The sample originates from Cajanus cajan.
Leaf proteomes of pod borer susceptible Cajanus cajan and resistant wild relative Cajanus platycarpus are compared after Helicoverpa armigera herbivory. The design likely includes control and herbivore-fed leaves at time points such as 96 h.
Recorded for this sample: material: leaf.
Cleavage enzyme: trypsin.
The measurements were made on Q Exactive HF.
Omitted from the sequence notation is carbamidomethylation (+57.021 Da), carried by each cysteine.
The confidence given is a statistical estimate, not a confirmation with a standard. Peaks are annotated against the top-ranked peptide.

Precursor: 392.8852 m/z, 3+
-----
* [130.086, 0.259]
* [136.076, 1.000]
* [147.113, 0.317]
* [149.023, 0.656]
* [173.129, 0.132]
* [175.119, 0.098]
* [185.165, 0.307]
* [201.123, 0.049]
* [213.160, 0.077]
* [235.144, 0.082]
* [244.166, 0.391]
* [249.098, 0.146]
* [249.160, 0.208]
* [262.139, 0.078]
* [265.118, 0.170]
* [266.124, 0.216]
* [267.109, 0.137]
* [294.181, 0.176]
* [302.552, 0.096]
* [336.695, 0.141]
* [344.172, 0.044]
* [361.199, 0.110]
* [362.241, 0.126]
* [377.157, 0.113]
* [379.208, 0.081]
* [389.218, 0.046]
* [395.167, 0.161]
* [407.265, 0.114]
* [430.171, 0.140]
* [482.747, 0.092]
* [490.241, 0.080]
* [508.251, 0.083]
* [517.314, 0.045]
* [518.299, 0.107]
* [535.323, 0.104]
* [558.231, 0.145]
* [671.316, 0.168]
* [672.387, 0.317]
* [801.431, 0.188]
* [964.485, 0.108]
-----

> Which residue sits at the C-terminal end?
K, lysine.

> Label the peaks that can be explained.
y1+ +K 147.113; y2+ +F 294.181; y3+ +L 407.265; y4+ +Q 535.323; y5+ +H 672.387; y5++ 336.695; y6+ +E 801.431; y7+ +Y 964.485; y7++ 482.747; b2+ +VL 213.160; y1-NH3+ 130.086; y4-H2O+ 517.314; y4-NH3+ 518.299; a2+ 185.165; int(EH-H2O) 249.098; int(HQ) 266.124; int(EH) 267.109; int(EHQ-H2O) 377.157; int(HQL) 379.208; int(QLF) 389.218; int(EHQ) 395.167; int(YEH) 430.171; int(EHQL) 508.251; int(YEHQ) 558.231; immonium Y 136.076

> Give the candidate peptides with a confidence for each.
VLYEHQLFK
Certainty: near certain

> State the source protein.
TPR repeat-containing protein At1g05150 family (KK1_002813, A0A151SP00), residues 212 to 220.

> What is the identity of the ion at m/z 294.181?
That peak, m/z 294.181, is y2+: the last 2 residues (FK), charge 1+.

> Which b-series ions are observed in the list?
b2.

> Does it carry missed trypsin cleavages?
None.